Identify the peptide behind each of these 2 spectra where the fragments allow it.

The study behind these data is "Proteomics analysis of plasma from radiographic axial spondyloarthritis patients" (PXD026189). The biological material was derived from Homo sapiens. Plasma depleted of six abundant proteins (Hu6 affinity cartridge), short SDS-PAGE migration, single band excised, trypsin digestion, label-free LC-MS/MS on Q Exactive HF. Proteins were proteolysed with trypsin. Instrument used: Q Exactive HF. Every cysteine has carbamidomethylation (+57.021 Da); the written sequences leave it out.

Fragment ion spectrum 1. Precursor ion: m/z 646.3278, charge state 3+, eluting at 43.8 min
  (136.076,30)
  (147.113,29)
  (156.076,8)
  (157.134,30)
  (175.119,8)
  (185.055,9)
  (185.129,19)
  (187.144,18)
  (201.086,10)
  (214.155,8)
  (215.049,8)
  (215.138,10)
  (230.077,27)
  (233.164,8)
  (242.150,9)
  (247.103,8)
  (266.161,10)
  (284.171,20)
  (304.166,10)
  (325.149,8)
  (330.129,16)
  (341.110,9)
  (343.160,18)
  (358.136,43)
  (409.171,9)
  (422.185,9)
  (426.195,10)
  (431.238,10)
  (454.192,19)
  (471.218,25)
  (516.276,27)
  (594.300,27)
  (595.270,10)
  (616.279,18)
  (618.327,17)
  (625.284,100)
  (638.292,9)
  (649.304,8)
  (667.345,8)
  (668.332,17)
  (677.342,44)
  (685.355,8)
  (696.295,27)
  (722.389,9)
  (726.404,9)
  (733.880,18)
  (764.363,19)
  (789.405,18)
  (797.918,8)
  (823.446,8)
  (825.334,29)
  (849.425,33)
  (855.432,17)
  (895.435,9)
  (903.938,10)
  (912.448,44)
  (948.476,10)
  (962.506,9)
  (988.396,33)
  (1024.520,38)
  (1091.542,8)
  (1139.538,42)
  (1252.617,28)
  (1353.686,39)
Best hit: INN(+0.98)QLTLDSNTKYFHK
Confidence in the match: moderate
Alternative assignments: IN(+0.98)NQLTLDSNTKYFHK, very low
The doubt is over which residue is modified.
Taxon: Homo sapiens
Annotation, assuming the first:
  (136.076,30) immonium Y
  (147.113,29) y1
  (156.076,8) ?
  (157.134,30) ?
  (175.119,8) ?
  (185.055,9) ?
  (185.129,19) ?
  (187.144,18) int. LT-CO
  (201.086,10) ?
  (214.155,8) int. QL-CO
  (215.049,8) ?
  (215.138,10) int. LT
  (230.077,27) int. NN(+0.98)
  (233.164,8) ?
  (242.150,9) int. QL
  (247.103,8) ?
  (266.161,10) y2-H2O
  (284.171,20) y2
  (304.166,10) ?
  (325.149,8) b3-H2O
  (330.129,16) ?
  (341.110,9) ?
  (343.160,18) b3
  (358.136,43) int. NN(+0.98)Q
  (409.171,9) ?
  (422.185,9) ?
  (426.195,10) ?
  (431.238,10) y3
  (454.192,19) b4-NH3
  (471.218,25) b4
  (516.276,27) ?
  (594.300,27) y4
  (595.270,10) ?
  (616.279,18) ?
  (618.327,17) ?
  (625.284,100) ?
  (638.292,9) ?
  (649.304,8) ?
  (667.345,8) b6-H2O
  (668.332,17) b6-NH3
  (677.342,44) y11^2+
  (685.355,8) b6
  (696.295,27) ?
  (722.389,9) y5
  (726.404,9) ?
  (733.880,18) y12^2+
  (764.363,19) ?
  (789.405,18) y13-NH3^2+
  (797.918,8) y13^2+
  (823.446,8) y6
  (825.334,29) ?
  (849.425,33) ?
  (855.432,17) y14^2+
  (895.435,9) b8-H2O
  (903.938,10) y15-NH3^2+
  (912.448,44) y15^2+
  (948.476,10) ?
  (962.506,9) ?
  (988.396,33) ?
  (1024.520,38) y8
  (1091.542,8) ?
  (1139.538,42) y9
  (1252.617,28) y10
  (1353.686,39) y11

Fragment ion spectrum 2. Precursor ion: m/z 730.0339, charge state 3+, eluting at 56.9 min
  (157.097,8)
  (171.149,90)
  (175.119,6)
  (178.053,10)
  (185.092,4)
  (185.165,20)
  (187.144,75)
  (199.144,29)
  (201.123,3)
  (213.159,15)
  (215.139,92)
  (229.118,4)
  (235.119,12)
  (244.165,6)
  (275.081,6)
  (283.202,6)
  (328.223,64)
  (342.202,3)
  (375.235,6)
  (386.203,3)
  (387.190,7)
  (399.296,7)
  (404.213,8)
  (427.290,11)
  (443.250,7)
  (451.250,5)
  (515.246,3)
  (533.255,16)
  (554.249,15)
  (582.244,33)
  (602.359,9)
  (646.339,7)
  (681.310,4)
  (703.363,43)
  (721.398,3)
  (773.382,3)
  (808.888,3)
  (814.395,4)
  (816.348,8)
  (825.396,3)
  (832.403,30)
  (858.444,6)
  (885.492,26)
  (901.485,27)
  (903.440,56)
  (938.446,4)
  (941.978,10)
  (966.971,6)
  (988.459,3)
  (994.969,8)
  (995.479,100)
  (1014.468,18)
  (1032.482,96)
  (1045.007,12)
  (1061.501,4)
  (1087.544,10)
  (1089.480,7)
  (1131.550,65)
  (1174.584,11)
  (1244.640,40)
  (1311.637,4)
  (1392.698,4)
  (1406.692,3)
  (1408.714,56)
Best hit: VVGGCVAHPHSW(+15.99)PWQVSLR
Confidence in the match: low
Alternative assignments: VVGGCVAHPHSWPW(+15.99)QVSLR, very low
The doubt is over which residue is modified.
Annotation, assuming the first:
  (157.097,8) ?
  (171.149,90) a2
  (175.119,6) y1
  (178.053,10) ?
  (185.092,4) ?
  (185.165,20) ?
  (187.144,75) ?
  (199.144,29) b2
  (201.123,3) ?
  (213.159,15) ?
  (215.139,92) ?
  (229.118,4) ?
  (235.119,12) ?
  (244.165,6) ?
  (275.081,6) int. GGC
  (283.202,6) ?
  (328.223,64) ?
  (342.202,3) ?
  (375.235,6) y3
  (386.203,3) y6-NH3^2+
  (387.190,7) ?
  (399.296,7) ?
  (404.213,8) ?
  (427.290,11) ?
  (443.250,7) y7^2+
  (451.250,5) ?
  (515.246,3) ?
  (533.255,16) ?
  (554.249,15) ?
  (582.244,33) ?
  (602.359,9) y5
  (646.339,7) ?
  (681.310,4) ?
  (703.363,43) ?
  (721.398,3) ?
  (773.382,3) y12^2+
  (808.888,3) ?
  (814.395,4) ?
  (816.348,8) ?
  (825.396,3) ?
  (832.403,30) ?
  (858.444,6) y14^2+
  (885.492,26) y7
  (901.485,27) ?
  (903.440,56) ?
  (938.446,4) y15^2+
  (941.978,10) ?
  (966.971,6) y16^2+
  (988.459,3) ?
  (994.969,8) ?
  (995.479,100) y17^2+
  (1014.468,18) ?
  (1032.482,96) ?
  (1045.007,12) y18^2+
  (1061.501,4) ?
  (1087.544,10) ?
  (1089.480,7) ?
  (1131.550,65) ?
  (1174.584,11) y9
  (1244.640,40) ?
  (1311.637,4) y10
  (1392.698,4) ?
  (1406.692,3) ?
  (1408.714,56) y11